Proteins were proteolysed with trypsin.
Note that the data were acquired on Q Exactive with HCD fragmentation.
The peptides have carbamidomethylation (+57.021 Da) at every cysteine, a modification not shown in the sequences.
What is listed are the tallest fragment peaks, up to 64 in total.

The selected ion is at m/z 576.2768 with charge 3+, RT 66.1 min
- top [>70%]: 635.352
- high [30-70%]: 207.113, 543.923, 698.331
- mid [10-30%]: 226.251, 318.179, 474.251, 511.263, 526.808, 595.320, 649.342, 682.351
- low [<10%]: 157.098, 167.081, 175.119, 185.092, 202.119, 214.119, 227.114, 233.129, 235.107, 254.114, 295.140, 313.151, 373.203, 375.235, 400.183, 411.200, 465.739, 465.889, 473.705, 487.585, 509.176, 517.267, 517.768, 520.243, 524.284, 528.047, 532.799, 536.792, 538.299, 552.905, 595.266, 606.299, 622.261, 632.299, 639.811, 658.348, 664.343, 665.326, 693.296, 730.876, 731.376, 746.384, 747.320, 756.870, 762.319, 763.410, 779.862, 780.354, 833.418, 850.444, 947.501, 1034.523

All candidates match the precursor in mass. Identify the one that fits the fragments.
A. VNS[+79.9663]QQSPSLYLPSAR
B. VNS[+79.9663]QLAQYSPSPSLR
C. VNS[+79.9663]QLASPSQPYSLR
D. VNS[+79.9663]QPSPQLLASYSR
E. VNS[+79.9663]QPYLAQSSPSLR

C
Matched b and y ions stand at 3 for A, 8 for B, 15 for C, 3 for D and 4 for E.

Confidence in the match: 99%
Peaks accounted for:
- int SP-CO, 157.098
- int SP-H2O, 167.081
- y1, 175.119
- int SP, 185.092
- b2, 214.119
- int PSQ-H2O, 295.140
- int PSQ, 313.151
- y5++, 318.179
- y6-H2O++, 373.203
- y3, 375.235
- int SPSQ, 400.183
- b4-H3PO4, 411.200
- y8-NH3++, 465.739
- y8++, 474.251
- b4, 509.176
- y9++, 517.768
- b5-H3PO4, 524.284
- y4, 538.299
- b6-H3PO4, 595.320
- b5, 622.261
- y5, 635.352
- b7-H3PO4, 682.351
- b6, 693.296
- y6-NH3, 746.384
- b7-H2O, 762.319
- y6, 763.410
- y7-NH3, 833.418
- y7, 850.444
- y8, 947.501
- y9, 1034.523